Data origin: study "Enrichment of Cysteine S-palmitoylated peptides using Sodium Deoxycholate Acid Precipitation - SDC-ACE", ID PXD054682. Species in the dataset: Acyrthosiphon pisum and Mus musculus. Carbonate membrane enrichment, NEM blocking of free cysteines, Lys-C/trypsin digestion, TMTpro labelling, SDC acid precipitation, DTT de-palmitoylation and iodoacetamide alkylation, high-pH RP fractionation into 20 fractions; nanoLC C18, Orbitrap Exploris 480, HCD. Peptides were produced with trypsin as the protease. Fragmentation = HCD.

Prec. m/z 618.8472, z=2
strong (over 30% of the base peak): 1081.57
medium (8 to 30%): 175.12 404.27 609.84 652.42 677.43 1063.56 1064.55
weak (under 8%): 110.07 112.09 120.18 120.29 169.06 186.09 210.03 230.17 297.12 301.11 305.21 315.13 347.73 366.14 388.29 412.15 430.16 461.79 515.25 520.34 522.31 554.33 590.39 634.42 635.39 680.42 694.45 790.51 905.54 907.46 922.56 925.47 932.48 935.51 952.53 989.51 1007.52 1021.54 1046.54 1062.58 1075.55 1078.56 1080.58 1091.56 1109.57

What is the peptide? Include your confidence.
* EGQDISK(+304.21)R - 99%

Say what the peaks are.
- 112.09: R-NH3 immonium
- 169.06: b2-H2O
- 175.12: y1
- 297.12: b3-H2O
- 301.11: int GQD
- 305.21: tag ion
- 315.13: b3
- 404.27: y4²⁺
- 412.15: b4-H2O
- 430.16: b4
- 461.79: y5²⁺
- 554.33: y7²⁺
- 590.39: y2-NH3
- 609.84: precursor-H2O²⁺
- 677.43: y3-NH3
- 694.45: y3
- 790.51: y4-NH3
- 905.54: y5-NH3
- 922.56: y5
- 1062.58: b7

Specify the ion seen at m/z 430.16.
m/z 430.16 is identified as b4, representing the first 4 residues (EGQD), charge 1+.

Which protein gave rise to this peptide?
Titin (Ttn, A2ASS6, Mus musculus), residues 31962 to 31969.